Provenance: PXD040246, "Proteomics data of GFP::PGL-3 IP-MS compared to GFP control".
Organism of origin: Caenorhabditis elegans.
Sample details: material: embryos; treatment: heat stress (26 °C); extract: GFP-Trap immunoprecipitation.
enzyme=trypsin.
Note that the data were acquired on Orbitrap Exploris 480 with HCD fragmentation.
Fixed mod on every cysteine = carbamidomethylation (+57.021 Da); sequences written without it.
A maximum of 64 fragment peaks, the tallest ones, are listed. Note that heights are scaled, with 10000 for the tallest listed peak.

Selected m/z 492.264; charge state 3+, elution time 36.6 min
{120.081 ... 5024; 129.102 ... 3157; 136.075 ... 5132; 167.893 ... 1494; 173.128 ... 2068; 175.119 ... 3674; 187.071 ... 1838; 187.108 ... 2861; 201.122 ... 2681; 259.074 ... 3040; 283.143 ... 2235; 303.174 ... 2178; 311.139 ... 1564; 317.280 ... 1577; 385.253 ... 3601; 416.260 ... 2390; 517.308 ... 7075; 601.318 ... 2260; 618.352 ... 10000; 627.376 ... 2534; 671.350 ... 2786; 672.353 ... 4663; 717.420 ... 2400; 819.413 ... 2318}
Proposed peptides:
- ISELEGEVTTLQR (confidence 99%)
Modified residues: none
Calculated mass: 1473.7675 Da
Explained intensity: 47%
Backbone bonds with an ion: 7 of 12
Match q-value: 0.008
Source protein: cGMP-dependent protein kinase egl-4 (egl-4, O76360)
Position in protein: 97-109
Measured neutral mass: 1473.770 Da
Residues the ladder does not order: I1-S2, E3-E7
Fragment annotation:
{120.081 ... 5024 [?]; 129.102 ... 3157 [?]; 136.075 ... 5132 [?]; 167.893 ... 1494 [?]; 173.128 ... 2068 [a2]; 175.119 ... 3674 [y1]; 187.071 ... 1838 [internal EG]; 187.108 ... 2861 [?]; 201.122 ... 2681 [b2]; 259.074 ... 3040 [?]; 283.143 ... 2235 [?]; 303.174 ... 2178 [y2]; 311.139 ... 1564 [?]; 317.280 ... 1577 [?]; 385.253 ... 3601 [?]; 416.260 ... 2390 [y3]; 517.308 ... 7075 [y4]; 601.318 ... 2260 [y5-NH3]; 618.352 ... 10000 [y5]; 627.376 ... 2534 [?]; 671.350 ... 2786 [?]; 672.353 ... 4663 [?]; 717.420 ... 2400 [y6]; 819.413 ... 2318 [?]}